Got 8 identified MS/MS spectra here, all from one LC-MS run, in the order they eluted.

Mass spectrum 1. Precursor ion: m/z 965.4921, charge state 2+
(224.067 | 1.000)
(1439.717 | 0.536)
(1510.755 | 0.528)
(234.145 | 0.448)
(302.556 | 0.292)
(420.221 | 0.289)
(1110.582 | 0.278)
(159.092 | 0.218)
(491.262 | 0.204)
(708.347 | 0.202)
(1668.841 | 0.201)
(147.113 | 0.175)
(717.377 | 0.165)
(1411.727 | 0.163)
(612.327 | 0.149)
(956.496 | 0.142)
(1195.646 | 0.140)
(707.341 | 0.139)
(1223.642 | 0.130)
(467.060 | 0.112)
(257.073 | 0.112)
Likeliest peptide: RVGAGLAENQNLSEAWSK (very likely, 90%)
Assignments:
(224.067 | 1.000) n/a
(1439.717 | 0.536) b14
(1510.755 | 0.528) b15
(234.145 | 0.448) y2
(302.556 | 0.292) n/a
(420.221 | 0.289) y3
(1110.582 | 0.278) b11
(159.092 | 0.218) imm W
(491.262 | 0.204) y4
(708.347 | 0.202) n/a
(1668.841 | 0.201) n/a
(147.113 | 0.175) y1
(717.377 | 0.165) n/a
(1411.727 | 0.163) a14
(612.327 | 0.149) b12^2
(956.496 | 0.142) precursor-H2O^2
(1195.646 | 0.140) a12
(707.341 | 0.139) y6
(1223.642 | 0.130) b12
(467.060 | 0.112) n/a
(257.073 | 0.112) n/a

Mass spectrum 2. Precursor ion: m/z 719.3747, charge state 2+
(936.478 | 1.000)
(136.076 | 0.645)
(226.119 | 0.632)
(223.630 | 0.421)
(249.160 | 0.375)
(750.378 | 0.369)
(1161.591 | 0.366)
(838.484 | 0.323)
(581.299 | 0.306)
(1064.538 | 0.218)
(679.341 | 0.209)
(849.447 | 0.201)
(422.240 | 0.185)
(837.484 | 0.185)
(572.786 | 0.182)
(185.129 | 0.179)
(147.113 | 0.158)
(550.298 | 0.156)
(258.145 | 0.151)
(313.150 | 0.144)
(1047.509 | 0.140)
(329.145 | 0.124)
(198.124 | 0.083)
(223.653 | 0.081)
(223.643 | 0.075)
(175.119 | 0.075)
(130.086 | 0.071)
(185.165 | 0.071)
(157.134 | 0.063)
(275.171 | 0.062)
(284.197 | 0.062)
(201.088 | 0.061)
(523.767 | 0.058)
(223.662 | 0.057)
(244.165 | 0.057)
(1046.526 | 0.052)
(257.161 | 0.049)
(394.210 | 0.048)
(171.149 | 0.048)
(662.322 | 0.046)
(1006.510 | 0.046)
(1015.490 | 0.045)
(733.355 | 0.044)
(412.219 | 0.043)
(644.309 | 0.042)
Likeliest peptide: YLPQSVAEQFQK (near certain, 99%)
Assignments:
(936.478 | 1.000) y8
(136.076 | 0.645) imm Y
(226.119 | 0.632) int(PQ)
(223.630 | 0.421) n/a
(249.160 | 0.375) a2
(750.378 | 0.369) y6
(1161.591 | 0.366) y10
(838.484 | 0.323) n/a
(581.299 | 0.306) y10^2
(1064.538 | 0.218) y9
(679.341 | 0.209) y5
(849.447 | 0.201) y7
(422.240 | 0.185) y3
(837.484 | 0.185) n/a
(572.786 | 0.182) y10-NH3^2
(185.129 | 0.179) n/a
(147.113 | 0.158) y1
(550.298 | 0.156) y4
(258.145 | 0.151) y2-NH3
(313.150 | 0.144) int(PQS)
(1047.509 | 0.140) y9-NH3
(329.145 | 0.124) int(AEQ)
(198.124 | 0.083) int(PQ-CO)
(223.653 | 0.081) n/a
(223.643 | 0.075) n/a
(175.119 | 0.075) n/a
(130.086 | 0.071) y1-NH3
(185.165 | 0.071) n/a
(157.134 | 0.063) n/a
(275.171 | 0.062) y2
(284.197 | 0.062) n/a
(201.088 | 0.061) int(AE)
(523.767 | 0.058) y9-H2O^2
(223.662 | 0.057) n/a
(244.165 | 0.057) n/a
(1046.526 | 0.052) y9-H2O
(257.161 | 0.049) y2-H2O
(394.210 | 0.048) n/a
(171.149 | 0.048) n/a
(662.322 | 0.046) n/a
(1006.510 | 0.046) n/a
(1015.490 | 0.045) n/a
(733.355 | 0.044) y6-NH3
(412.219 | 0.043) int(PQSV)
(644.309 | 0.042) n/a

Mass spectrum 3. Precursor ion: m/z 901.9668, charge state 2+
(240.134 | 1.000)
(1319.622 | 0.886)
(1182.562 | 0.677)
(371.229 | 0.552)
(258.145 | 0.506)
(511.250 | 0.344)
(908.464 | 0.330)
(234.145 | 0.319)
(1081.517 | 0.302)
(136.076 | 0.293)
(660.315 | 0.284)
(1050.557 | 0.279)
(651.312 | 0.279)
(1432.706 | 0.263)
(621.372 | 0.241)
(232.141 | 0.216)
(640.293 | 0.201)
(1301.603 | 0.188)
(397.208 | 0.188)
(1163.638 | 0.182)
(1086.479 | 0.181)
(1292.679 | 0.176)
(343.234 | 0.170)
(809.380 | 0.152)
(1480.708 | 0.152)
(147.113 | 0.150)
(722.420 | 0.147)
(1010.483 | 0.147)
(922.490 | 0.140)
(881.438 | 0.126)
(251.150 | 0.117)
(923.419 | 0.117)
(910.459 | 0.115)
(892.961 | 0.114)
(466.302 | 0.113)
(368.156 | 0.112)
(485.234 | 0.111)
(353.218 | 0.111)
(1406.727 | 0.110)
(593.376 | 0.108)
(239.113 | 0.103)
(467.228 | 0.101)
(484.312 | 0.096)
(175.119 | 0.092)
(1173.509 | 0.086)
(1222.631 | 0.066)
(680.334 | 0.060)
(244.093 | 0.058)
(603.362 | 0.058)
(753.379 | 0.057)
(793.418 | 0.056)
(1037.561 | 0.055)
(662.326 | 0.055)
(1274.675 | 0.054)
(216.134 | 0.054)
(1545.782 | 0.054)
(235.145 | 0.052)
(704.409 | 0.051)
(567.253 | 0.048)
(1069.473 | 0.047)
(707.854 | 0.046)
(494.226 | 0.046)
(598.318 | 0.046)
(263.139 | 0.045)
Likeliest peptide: GTVLIHTAEQLENYSK (near certain, 99%)
Assignments:
(240.134 | 1.000) b3-H2O
(1319.622 | 0.886) y11
(1182.562 | 0.677) y10
(371.229 | 0.552) b4
(258.145 | 0.506) b3
(511.250 | 0.344) y4
(908.464 | 0.330) n/a
(234.145 | 0.319) y2
(1081.517 | 0.302) y9
(136.076 | 0.293) imm Y
(660.315 | 0.284) y11^2
(1050.557 | 0.279) b10
(651.312 | 0.279) y11-H2O^2
(1432.706 | 0.263) y12
(621.372 | 0.241) b6
(232.141 | 0.216) n/a
(640.293 | 0.201) y5
(1301.603 | 0.188) y11-H2O
(397.208 | 0.188) y3
(1163.638 | 0.182) b11
(1086.479 | 0.181) n/a
(1292.679 | 0.176) b12
(343.234 | 0.170) a4
(809.380 | 0.152) n/a
(1480.708 | 0.152) n/a
(147.113 | 0.150) y1
(722.420 | 0.147) b7
(1010.483 | 0.147) y8
(922.490 | 0.140) n/a
(881.438 | 0.126) y7
(251.150 | 0.117) int(IH)
(923.419 | 0.117) n/a
(910.459 | 0.115) n/a
(892.961 | 0.114) precursor-H2O^2
(466.302 | 0.113) b5-H2O
(368.156 | 0.112) n/a
(485.234 | 0.111) int(QLEN)
(353.218 | 0.111) b4-H2O
(1406.727 | 0.110) b13
(593.376 | 0.108) a6
(239.113 | 0.103) int(HT)
(467.228 | 0.101) n/a
(484.312 | 0.096) b5
(175.119 | 0.092) n/a
(1173.509 | 0.086) n/a
(1222.631 | 0.066) n/a
(680.334 | 0.060) n/a
(244.093 | 0.058) int(EN)
(603.362 | 0.058) b6-H2O
(753.379 | 0.057) y6
(793.418 | 0.056) n/a
(1037.561 | 0.055) n/a
(662.326 | 0.055) n/a
(1274.675 | 0.054) b12-H2O
(216.134 | 0.054) y2-H2O
(1545.782 | 0.054) y13
(235.145 | 0.052) n/a
(704.409 | 0.051) b7-H2O
(567.253 | 0.048) n/a
(1069.473 | 0.047) n/a
(707.854 | 0.046) y12-H2O^2
(494.226 | 0.046) y4-NH3
(598.318 | 0.046) n/a
(263.139 | 0.045) n/a

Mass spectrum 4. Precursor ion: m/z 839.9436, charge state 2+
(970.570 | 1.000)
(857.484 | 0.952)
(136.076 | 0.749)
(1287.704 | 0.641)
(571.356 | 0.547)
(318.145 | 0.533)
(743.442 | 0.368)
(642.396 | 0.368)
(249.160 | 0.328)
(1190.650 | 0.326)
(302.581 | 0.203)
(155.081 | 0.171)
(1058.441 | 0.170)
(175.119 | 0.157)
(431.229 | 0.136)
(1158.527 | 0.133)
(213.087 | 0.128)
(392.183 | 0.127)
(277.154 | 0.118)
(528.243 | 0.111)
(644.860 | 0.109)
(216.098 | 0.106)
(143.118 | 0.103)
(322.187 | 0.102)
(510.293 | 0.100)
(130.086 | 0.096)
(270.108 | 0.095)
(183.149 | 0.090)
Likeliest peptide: LYDPGYLNTAPVISR (near certain, 99%)
Assignments:
(970.570 | 1.000) y9
(857.484 | 0.952) y8
(136.076 | 0.749) imm Y
(1287.704 | 0.641) y12
(571.356 | 0.547) y5
(318.145 | 0.533) int(PGY)
(743.442 | 0.368) y7
(642.396 | 0.368) y6
(249.160 | 0.328) a2
(1190.650 | 0.326) y11
(302.581 | 0.203) n/a
(155.081 | 0.171) int(PG)
(1058.441 | 0.170) n/a
(175.119 | 0.157) y1
(431.229 | 0.136) int(PGYL)
(1158.527 | 0.133) n/a
(213.087 | 0.128) int(DP)
(392.183 | 0.127) b3
(277.154 | 0.118) b2
(528.243 | 0.111) b5-H2O
(644.860 | 0.109) n/a
(216.098 | 0.106) int(NT)
(143.118 | 0.103) n/a
(322.187 | 0.102) n/a
(510.293 | 0.100) n/a
(130.086 | 0.096) n/a
(270.108 | 0.095) int(DPG)
(183.149 | 0.090) n/a

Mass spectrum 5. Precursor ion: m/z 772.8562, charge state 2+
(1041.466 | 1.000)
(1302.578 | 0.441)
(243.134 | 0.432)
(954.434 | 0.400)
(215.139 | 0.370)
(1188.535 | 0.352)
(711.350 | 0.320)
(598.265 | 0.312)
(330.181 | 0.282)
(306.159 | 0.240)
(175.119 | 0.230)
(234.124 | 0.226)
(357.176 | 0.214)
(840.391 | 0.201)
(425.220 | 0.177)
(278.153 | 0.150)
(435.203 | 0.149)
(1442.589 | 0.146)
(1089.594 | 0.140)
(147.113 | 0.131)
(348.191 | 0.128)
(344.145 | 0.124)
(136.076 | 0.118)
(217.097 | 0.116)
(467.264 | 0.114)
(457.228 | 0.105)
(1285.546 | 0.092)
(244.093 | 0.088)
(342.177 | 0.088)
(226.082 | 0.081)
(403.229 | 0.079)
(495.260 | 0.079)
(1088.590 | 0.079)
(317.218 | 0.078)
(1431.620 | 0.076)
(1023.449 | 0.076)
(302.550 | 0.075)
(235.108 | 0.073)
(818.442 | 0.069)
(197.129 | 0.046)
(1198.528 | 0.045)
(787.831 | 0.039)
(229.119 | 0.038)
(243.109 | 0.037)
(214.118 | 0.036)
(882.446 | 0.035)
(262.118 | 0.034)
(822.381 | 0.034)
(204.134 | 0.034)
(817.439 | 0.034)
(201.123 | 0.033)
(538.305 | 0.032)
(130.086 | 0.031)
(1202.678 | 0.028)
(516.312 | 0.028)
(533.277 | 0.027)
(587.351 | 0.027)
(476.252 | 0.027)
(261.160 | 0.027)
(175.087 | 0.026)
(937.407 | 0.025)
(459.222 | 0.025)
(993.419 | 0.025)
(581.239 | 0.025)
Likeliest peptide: LENFSNELYEMR (near certain, 99%)
Assignments:
(1041.466 | 1.000) y8
(1302.578 | 0.441) y10
(243.134 | 0.432) b2
(954.434 | 0.400) y7
(215.139 | 0.370) a2
(1188.535 | 0.352) y9
(711.350 | 0.320) y5
(598.265 | 0.312) y4
(330.181 | 0.282) n/a
(306.159 | 0.240) y2
(175.119 | 0.230) y1
(234.124 | 0.226) int(NF-CO)
(357.176 | 0.214) b3
(840.391 | 0.201) y6
(425.220 | 0.177) n/a
(278.153 | 0.150) n/a
(435.203 | 0.149) y3
(1442.589 | 0.146) n/a
(1089.594 | 0.140) n/a
(147.113 | 0.131) n/a
(348.191 | 0.128) n/a
(344.145 | 0.124) n/a
(136.076 | 0.118) imm Y
(217.097 | 0.116) int(FS-H2O)
(467.264 | 0.114) n/a
(457.228 | 0.105) n/a
(1285.546 | 0.092) y10-NH3
(244.093 | 0.088) int(EN)
(342.177 | 0.088) n/a
(226.082 | 0.081) int(EN-H2O)
(403.229 | 0.079) n/a
(495.260 | 0.079) n/a
(1088.590 | 0.079) n/a
(317.218 | 0.078) n/a
(1431.620 | 0.076) y11
(1023.449 | 0.076) y8-H2O
(302.550 | 0.075) n/a
(235.108 | 0.073) int(FS)
(818.442 | 0.069) n/a
(197.129 | 0.046) n/a
(1198.528 | 0.045) n/a
(787.831 | 0.039) n/a
(229.119 | 0.038) n/a
(243.109 | 0.037) n/a
(214.118 | 0.036) n/a
(882.446 | 0.035) n/a
(262.118 | 0.034) int(NF)
(822.381 | 0.034) y6-H2O
(204.134 | 0.034) n/a
(817.439 | 0.034) n/a
(201.123 | 0.033) n/a
(538.305 | 0.032) n/a
(130.086 | 0.031) n/a
(1202.678 | 0.028) n/a
(516.312 | 0.028) n/a
(533.277 | 0.027) n/a
(587.351 | 0.027) n/a
(476.252 | 0.027) n/a
(261.160 | 0.027) n/a
(175.087 | 0.026) n/a
(937.407 | 0.025) y7-NH3
(459.222 | 0.025) n/a
(993.419 | 0.025) n/a
(581.239 | 0.025) y4-NH3

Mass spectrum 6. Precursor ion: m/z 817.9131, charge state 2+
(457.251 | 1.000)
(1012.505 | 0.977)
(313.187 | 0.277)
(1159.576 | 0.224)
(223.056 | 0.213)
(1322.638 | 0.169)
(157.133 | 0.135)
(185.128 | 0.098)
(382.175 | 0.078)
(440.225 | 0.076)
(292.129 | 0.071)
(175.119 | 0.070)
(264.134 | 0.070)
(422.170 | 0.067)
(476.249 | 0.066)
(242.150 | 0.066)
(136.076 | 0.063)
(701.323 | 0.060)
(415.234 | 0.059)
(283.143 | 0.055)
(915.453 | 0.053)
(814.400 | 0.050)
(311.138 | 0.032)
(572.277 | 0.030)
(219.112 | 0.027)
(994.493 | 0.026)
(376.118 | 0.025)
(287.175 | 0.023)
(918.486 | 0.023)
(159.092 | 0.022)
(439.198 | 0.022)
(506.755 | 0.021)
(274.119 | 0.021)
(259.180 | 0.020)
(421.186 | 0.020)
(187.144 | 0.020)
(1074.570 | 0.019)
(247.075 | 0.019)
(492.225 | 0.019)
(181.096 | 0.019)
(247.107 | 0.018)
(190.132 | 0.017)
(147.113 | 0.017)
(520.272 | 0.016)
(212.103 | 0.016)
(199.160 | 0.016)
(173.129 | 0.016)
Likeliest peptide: ALQYFPTIEDPNAR (near certain, 99%)
Assignments:
(457.251 | 1.000) y4
(1012.505 | 0.977) y9
(313.187 | 0.277) b3
(1159.576 | 0.224) y10
(223.056 | 0.213) n/a
(1322.638 | 0.169) y11
(157.133 | 0.135) a2
(185.128 | 0.098) b2
(382.175 | 0.078) n/a
(440.225 | 0.076) y4-NH3
(292.129 | 0.071) int(QY)
(175.119 | 0.070) y1
(264.134 | 0.070) int(QY-CO)
(422.170 | 0.067) n/a
(476.249 | 0.066) b4
(242.150 | 0.066) int(LQ)
(136.076 | 0.063) imm Y
(701.323 | 0.060) y6
(415.234 | 0.059) n/a
(283.143 | 0.055) int(YF-CO)
(915.453 | 0.053) y8
(814.400 | 0.050) y7
(311.138 | 0.032) int(YF)
(572.277 | 0.030) y5
(219.112 | 0.027) n/a
(994.493 | 0.026) y9-H2O
(376.118 | 0.025) n/a
(287.175 | 0.023) n/a
(918.486 | 0.023) n/a
(159.092 | 0.022) n/a
(439.198 | 0.022) int(QYF)
(506.755 | 0.021) y9^2
(274.119 | 0.021) n/a
(259.180 | 0.020) n/a
(421.186 | 0.020) n/a
(187.144 | 0.020) n/a
(1074.570 | 0.019) n/a
(247.075 | 0.019) n/a
(492.225 | 0.019) n/a
(181.096 | 0.019) n/a
(247.107 | 0.018) n/a
(190.132 | 0.017) n/a
(147.113 | 0.017) n/a
(520.272 | 0.016) n/a
(212.103 | 0.016) int(PN)
(199.160 | 0.016) n/a
(173.129 | 0.016) n/a

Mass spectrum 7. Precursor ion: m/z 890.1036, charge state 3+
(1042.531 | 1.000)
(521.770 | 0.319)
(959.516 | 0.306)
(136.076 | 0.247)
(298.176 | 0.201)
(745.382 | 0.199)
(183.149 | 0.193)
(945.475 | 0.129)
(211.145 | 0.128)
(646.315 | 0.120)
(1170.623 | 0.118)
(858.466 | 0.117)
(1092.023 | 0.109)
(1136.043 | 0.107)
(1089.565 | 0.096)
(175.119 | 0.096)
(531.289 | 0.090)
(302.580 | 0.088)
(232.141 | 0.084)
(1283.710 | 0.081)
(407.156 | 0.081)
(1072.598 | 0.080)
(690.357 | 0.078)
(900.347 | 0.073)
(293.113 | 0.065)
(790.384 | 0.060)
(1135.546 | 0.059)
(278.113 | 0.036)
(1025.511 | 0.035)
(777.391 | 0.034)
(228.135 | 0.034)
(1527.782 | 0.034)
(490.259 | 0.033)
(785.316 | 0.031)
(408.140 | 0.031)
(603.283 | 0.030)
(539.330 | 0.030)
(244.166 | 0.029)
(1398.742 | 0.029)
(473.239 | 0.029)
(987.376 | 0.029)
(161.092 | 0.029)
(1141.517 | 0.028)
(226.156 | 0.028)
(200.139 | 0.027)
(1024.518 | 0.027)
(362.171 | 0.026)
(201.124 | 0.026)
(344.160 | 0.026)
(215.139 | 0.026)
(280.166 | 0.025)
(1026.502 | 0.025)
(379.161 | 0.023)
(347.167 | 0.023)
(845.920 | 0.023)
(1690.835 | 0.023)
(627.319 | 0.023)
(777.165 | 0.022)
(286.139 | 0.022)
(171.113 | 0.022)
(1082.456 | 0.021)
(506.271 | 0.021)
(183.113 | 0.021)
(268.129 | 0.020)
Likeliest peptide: STPLSPYTMYEDLKPPASPSPSFR (near certain, 99%)
Assignments:
(1042.531 | 1.000) y10
(521.770 | 0.319) y10^2
(959.516 | 0.306) n/a
(136.076 | 0.247) imm Y
(298.176 | 0.201) int(PLS)
(745.382 | 0.199) n/a
(183.149 | 0.193) int(PL-CO)
(945.475 | 0.129) y9
(211.145 | 0.128) int(PL)
(646.315 | 0.120) n/a
(1170.623 | 0.118) y11
(858.466 | 0.117) n/a
(1092.023 | 0.109) y19^2
(1136.043 | 0.107) y20^2 M+1
(1089.565 | 0.096) n/a
(175.119 | 0.096) y1
(531.289 | 0.090) n/a
(302.580 | 0.088) n/a
(232.141 | 0.084) n/a
(1283.710 | 0.081) y12
(407.156 | 0.081) n/a
(1072.598 | 0.080) n/a
(690.357 | 0.078) y6
(900.347 | 0.073) n/a
(293.113 | 0.065) int(YE)
(790.384 | 0.060) n/a
(1135.546 | 0.059) y20^2
(278.113 | 0.036) n/a
(1025.511 | 0.035) y10-NH3
(777.391 | 0.034) y7
(228.135 | 0.034) n/a
(1527.782 | 0.034) y14
(490.259 | 0.033) n/a
(785.316 | 0.031) int(PYTMYE)
(408.140 | 0.031) int(YED)
(603.283 | 0.030) n/a
(539.330 | 0.030) n/a
(244.166 | 0.029) n/a
(1398.742 | 0.029) y13
(473.239 | 0.029) y9^2
(987.376 | 0.029) n/a
(161.092 | 0.029) a2
(1141.517 | 0.028) b10
(226.156 | 0.028) int(KP)
(200.139 | 0.027) n/a
(1024.518 | 0.027) y10-H2O
(362.171 | 0.026) int(PYT)
(201.124 | 0.026) int(LS)
(344.160 | 0.026) int(PYT-H2O)
(215.139 | 0.026) n/a
(280.166 | 0.025) int(PLS-H2O)
(1026.502 | 0.025) n/a
(379.161 | 0.023) n/a
(347.167 | 0.023) n/a
(845.920 | 0.023) y15^2
(1690.835 | 0.023) y15
(627.319 | 0.023) n/a
(777.165 | 0.022) n/a
(286.139 | 0.022) b3
(171.113 | 0.022) n/a
(1082.456 | 0.021) n/a
(506.271 | 0.021) y4
(183.113 | 0.021) int(LS-H2O)
(268.129 | 0.020) b3-H2O

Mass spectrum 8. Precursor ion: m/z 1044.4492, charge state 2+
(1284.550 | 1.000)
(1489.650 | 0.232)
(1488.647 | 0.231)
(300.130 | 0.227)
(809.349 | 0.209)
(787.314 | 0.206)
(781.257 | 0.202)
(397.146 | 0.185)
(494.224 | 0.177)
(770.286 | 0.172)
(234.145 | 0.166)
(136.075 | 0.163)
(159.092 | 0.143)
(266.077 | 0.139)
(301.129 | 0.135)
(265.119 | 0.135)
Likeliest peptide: NGQNWGFPTYNWEEMSK (very likely, 90%)
Assignments:
(1284.550 | 1.000) y10
(1489.650 | 0.232) y12 M+1
(1488.647 | 0.231) y12
(300.130 | 0.227) b3
(809.349 | 0.209) y6
(787.314 | 0.206) b7-NH3
(781.257 | 0.202) n/a
(397.146 | 0.185) b4-NH3
(494.224 | 0.177) y4
(770.286 | 0.172) n/a
(234.145 | 0.166) y2
(136.075 | 0.163) imm Y
(159.092 | 0.143) imm W
(266.077 | 0.139) n/a
(301.129 | 0.135) int(NW)
(265.119 | 0.135) int(TY)

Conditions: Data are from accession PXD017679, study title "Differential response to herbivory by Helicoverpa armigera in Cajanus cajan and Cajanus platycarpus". Organism(s): Cajanus cajan. Sample conditions: material: leaf. Digestion: trypsin. Recorded on Q Exactive HF.